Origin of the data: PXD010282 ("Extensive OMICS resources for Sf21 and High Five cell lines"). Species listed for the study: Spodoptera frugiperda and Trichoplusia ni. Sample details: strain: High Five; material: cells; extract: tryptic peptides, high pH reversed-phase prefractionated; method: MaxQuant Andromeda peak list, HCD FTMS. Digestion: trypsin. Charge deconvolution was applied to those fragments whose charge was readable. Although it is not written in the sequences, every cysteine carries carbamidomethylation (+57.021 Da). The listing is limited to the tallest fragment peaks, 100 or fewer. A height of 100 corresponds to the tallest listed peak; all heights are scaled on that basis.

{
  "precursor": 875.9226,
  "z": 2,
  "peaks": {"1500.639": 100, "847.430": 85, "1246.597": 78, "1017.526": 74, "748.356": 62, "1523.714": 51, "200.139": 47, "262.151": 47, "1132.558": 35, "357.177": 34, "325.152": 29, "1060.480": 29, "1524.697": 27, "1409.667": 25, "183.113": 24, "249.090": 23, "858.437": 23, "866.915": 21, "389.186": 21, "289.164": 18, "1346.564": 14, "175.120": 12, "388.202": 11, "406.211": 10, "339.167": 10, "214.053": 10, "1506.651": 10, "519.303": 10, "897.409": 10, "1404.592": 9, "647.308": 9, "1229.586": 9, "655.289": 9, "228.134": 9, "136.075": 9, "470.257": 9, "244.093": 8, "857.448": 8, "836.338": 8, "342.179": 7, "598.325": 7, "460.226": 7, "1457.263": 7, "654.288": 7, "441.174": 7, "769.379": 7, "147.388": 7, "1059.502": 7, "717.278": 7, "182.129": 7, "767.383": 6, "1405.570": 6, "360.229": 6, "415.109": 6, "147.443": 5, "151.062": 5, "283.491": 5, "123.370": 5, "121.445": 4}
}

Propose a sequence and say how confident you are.
  QVNYNDGIVTQTENR [99%]

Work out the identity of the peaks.
136.075,Y immonium
175.120,y1
200.139,a2
228.134,b2
244.093,internal EN
289.164,y2
325.152,b3-NH3
342.179,b3
647.308,y5
717.278,b6-NH3
748.356,y6
847.430,y7
866.915,precursor-H2O(2+)
1017.526,y9
1132.558,y10
1229.586,y11-NH3
1246.597,y11
1409.667,y12
1523.714,y13

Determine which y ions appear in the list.
y1, y2, y5, y6, y7, y9, y10, y11, y12 and y13.

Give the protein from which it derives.
Chromodomain-helicase-DNA-binding protein Mi-2 homolog isoform X1 (LOC113504594, A0A7E5WPT3, Trichoplusia ni), residues 1335 to 1349.

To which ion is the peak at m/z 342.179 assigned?
The peak at m/z 342.179 belongs to b3, i.e. the first 3 residues (QVN), charge 1+.